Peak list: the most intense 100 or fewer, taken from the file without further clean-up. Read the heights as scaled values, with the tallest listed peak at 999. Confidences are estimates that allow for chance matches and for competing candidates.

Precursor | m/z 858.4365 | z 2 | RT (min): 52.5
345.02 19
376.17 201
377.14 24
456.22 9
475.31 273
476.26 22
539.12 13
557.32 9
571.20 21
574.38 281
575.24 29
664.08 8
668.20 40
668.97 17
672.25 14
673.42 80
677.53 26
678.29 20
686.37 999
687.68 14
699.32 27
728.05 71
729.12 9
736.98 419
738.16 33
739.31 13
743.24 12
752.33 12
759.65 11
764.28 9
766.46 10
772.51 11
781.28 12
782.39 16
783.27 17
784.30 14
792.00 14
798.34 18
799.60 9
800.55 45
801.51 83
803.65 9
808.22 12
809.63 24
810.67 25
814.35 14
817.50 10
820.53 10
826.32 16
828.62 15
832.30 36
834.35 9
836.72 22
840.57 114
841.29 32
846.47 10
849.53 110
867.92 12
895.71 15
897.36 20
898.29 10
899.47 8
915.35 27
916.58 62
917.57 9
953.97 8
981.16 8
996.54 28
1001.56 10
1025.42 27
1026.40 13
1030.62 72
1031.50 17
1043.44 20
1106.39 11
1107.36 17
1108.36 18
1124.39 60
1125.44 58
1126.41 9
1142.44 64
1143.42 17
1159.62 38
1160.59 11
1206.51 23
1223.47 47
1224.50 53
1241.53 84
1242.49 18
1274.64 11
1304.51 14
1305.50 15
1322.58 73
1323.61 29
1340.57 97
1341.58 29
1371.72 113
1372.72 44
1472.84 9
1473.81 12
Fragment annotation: 376.17 is y1, 475.31 is y2, 574.38 is y3, 673.42 is y4, 801.51 is y5, 916.58 is y6, 1030.62 is y7, 1159.62 is y8, 1371.72 is y10, 736.98 is y11²⁺, 915.35 is b8, 1142.44 is b10, 1241.53 is b11, 1340.57 is b12, 668.20 is b6-H2O, 897.36 is b8-H2O, 1025.42 is b9-H2O, 1124.39 is b10-H2O, 1223.47 is b11-H2O, 1224.50 is b11-NH3, 1322.58 is b12-H2O, 686.37 is y10²⁺ or b6, 849.53 is precursor-H2O²⁺, 377.14 is y1 M+1, 476.26 is y2 M+1, 575.24 is y3 M+1, 917.57 is y6 M+1, 1031.50 is y7 M+1, 1143.42 is b10 M+1, 1160.59 is y8 M+1, 1242.49 is b11 M+1, 1341.58 is b12 M+1, 1372.72 is y10 M+1
Best candidate: DQTPDENDQVVVK[+229.1629]
Estimated probability: 0.99
Alternative assignments: -
Chemical formula: C69[13C]4H119N18[15N]O28
Precursor mass error: +0.5 ppm
Intensity explained: 74%
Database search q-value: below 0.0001
Protein match: Insulin-like growth factor 2 mRNA-binding protein 3 (IGF2BP3, O00425)
Organism: Homo sapiens

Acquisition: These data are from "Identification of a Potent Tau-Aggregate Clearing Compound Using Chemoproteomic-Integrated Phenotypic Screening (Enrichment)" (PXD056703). Material from Homo sapiens was analysed. Digestion was done with trypsin. Note that the data were acquired on Orbitrap Fusion Lumos with CID fragmentation. Low-resolution MS/MS; allow 0.5 m/z on fragment masses.